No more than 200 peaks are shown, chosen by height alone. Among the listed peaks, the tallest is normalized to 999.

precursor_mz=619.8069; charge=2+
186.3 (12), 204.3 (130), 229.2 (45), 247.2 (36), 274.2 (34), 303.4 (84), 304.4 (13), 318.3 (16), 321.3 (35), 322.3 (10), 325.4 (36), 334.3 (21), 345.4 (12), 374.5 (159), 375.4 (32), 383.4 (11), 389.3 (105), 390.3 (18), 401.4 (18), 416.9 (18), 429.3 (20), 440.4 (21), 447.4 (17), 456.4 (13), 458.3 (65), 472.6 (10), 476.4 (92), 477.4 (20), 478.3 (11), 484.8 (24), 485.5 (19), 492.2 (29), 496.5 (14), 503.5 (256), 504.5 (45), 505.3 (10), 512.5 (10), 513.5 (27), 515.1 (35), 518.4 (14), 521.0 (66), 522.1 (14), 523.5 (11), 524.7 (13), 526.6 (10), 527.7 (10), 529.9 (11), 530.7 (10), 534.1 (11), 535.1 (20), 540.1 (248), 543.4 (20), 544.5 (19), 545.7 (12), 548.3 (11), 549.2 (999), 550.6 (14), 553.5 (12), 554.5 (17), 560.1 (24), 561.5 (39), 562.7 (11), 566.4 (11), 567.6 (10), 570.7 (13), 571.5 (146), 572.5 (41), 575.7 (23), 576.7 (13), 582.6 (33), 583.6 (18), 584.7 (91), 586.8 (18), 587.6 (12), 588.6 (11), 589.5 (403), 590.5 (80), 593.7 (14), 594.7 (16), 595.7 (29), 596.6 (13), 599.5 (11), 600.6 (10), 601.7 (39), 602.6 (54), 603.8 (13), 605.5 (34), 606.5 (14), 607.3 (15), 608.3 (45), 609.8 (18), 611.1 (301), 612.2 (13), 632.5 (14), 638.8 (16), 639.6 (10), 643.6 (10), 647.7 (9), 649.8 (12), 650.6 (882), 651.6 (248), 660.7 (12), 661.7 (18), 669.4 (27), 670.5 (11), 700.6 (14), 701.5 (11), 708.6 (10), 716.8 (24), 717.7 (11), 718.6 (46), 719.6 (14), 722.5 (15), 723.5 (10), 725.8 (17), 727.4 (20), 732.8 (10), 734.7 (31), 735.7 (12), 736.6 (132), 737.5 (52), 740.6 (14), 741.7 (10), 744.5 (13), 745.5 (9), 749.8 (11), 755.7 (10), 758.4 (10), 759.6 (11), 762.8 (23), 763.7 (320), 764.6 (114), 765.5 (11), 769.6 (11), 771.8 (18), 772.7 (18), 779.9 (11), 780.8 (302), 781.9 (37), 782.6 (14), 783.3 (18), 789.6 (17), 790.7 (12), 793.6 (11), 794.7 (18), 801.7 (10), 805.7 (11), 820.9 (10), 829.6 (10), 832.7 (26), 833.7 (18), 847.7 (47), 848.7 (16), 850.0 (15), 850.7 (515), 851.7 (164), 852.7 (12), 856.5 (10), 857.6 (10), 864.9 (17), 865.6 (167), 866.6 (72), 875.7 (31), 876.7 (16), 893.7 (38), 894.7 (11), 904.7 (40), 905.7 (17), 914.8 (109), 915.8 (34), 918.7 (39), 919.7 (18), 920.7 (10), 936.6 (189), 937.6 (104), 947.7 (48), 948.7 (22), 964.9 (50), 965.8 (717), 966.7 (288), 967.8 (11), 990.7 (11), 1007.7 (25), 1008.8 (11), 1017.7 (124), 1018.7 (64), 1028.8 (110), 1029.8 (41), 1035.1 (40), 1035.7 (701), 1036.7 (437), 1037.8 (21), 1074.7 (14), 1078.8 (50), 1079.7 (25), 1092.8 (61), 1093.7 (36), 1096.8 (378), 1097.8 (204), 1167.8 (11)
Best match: AAMDSLFEAVGK [99%]
Modifications: none; Backbone bonds with an ion: 11 of 11; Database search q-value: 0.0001; Order taken from the database: none
Labelled peaks: 549.2 -> y10²⁺ | 650.6 -> y6 | 965.8 -> y9 | 1035.7 -> b10 | 850.7 -> y8 | 1036.7 -> b10 isotope | 589.5 -> b6 | 1096.8 -> y10 | 763.7 -> y7 | 611.1 -> parent-H2O²⁺ | 966.7 -> y9 isotope | 503.5 -> y5 | 651.6 -> y6 isotope | 540.1 -> y10-H2O²⁺ | 1097.8 -> y10 isotope | 936.6 -> b9 | 865.6 -> b8 | 851.7 -> y8 isotope | 374.5 -> y4 | 571.5 -> b6-H2O | 736.6 -> b7 | 204.3 -> y2 | 1017.7 -> b10-H2O | 764.6 -> y7 isotope | 389.3 -> b4 | 937.6 -> b9 isotope | 476.4 -> b5 | 584.7 -> y11²⁺ | 303.4 -> y3 | 590.5 -> b6 isotope | 866.6 -> b8 isotope | 458.3 -> b5-H2O | 1018.7 -> b10-H2O isotope | 1092.8 -> b11 | 737.5 -> b7 isotope | 1078.8 -> y10-H2O | 947.7 -> y9-H2O | 847.7 -> b8-H2O | 718.6 -> b7-H2O | 504.5 -> y5 isotope | 572.5 -> b6-H2O isotope | 918.7 -> b9-H2O | 561.5 -> a6 | 1093.7 -> b11 isotope | 375.4 -> y4 isotope | 832.7 -> y8-H2O | 1007.7 -> a10 | 477.4 -> b5 isotope | 919.7 -> b9-H2O isotope | 390.3 -> b4 isotope | 833.7 -> y8-H2O isotope | 848.7 -> b8-H2O isotope | 719.6 -> b7-H2O isotope

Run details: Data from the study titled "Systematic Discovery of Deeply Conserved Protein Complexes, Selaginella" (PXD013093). Sample origin: Selaginella moellendorffii. The protease here was trypsin. The spectra were recorded on Orbitrap Fusion Lumos. Fragment masses are of low resolution, good to about 0.5 m/z.